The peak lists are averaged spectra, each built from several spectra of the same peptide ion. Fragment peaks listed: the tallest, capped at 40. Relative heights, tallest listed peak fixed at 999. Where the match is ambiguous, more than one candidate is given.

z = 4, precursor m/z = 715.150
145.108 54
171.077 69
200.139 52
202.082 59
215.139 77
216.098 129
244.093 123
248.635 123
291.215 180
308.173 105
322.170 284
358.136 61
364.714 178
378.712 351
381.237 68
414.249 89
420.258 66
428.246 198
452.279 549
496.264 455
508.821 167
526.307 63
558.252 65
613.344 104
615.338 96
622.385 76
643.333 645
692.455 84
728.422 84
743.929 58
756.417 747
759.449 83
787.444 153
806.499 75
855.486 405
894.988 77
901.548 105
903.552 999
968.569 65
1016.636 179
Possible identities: {"[iTRAQ4plex]-VHDFLVLTSQSNENLLPNK[iTRAQ4plex]EK[iTRAQ4plex]": "near certain, 99%"}
Mods: an iTRAQ 4-plex tag on the N-terminus, an iTRAQ 4-plex tag on K19 and an iTRAQ 4-plex tag on K21 | Formula: C119[13C]9H209N32[15N]3O38 | Intensity explained: 90% | Cleavages seen: 16 of 20 | Source protein: High molecular weight rhoptry protein 2 (RhopH2, C0H571) | Protein positions: 170-190
Ions assigned: 145.108 intact tag; 202.082 int. SN; 215.139 int. LT; 216.098 int. SQ; 244.093 int. NE; 248.635 b3++; 291.215 y1; 322.170 b4++; 358.136 int. NEN; 378.712 b5++; 381.237 b2; 420.258 y2; 428.246 b6++; 452.279 y5++; 496.264 b3; 508.821 y6++; 526.307 b8-H2O++; 613.344 int. PNK[iTRAQ4plex]E; 615.338 a4; 622.385 y8++; 643.333 b4; 692.455 y3; 728.422 a5; 743.929 y10++; 756.417 b5; 787.444 y11++; 806.499 y4; 855.486 b6; 894.988 y13++; 903.552 y5; 968.569 b7; 1016.636 y6

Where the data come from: Taxon: Plasmodium falciparum. Precursors were fragmented using HCD.